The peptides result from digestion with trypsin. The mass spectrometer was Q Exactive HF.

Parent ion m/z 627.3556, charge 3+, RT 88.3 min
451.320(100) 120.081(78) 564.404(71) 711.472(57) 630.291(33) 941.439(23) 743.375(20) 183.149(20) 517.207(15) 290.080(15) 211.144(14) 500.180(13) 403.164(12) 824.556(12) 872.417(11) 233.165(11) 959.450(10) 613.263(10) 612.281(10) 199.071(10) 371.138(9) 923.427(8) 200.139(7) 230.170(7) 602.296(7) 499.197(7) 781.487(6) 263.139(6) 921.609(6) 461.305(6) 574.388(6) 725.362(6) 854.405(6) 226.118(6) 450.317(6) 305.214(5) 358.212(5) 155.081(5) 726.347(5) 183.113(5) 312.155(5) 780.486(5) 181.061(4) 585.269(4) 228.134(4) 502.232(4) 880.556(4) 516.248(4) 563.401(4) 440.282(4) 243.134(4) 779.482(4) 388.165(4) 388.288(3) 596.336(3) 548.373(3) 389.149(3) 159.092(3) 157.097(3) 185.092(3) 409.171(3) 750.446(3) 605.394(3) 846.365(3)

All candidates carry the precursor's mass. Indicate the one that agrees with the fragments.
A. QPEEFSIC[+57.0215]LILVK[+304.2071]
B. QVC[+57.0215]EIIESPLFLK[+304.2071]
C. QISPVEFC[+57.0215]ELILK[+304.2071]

Choice B (QVC[+57.0215]EIIESPLFLK[+304.2071]). Matched fragment ions of the b and y series: 2 for A, 13 for B and 2 for C.

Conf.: very strong
Fragment matches:
y1: 451.320
imm(F): 120.081
y2: 564.404
y3: 711.472
b5: 630.291
b8-H2O: 941.439
b6: 743.375
int PL-CO: 183.149
b4: 517.207
int C[+57.0215]E: 290.080
int PL: 211.144
b4-NH3: 500.180
int C[+57.0215]EI: 403.164
y4: 824.556
b7: 872.417
b8: 959.450
b5-NH3: 613.263
b5-H2O: 612.281
b3-NH3: 371.138
a2: 200.139
a5: 602.296
b4-H2O: 499.197
y5: 921.609
y5^2+: 461.305
b6-H2O: 725.362
b7-H2O: 854.405
whole tag: 305.214
int PLF: 358.212
b6-NH3: 726.347
b2: 228.134
int VC[+57.0215]EI: 502.232
int C[+57.0215]EII: 516.248
int EI: 243.134
b3: 388.165
int VC[+57.0215]E: 389.149
int SP-CO: 157.097
int SP: 185.092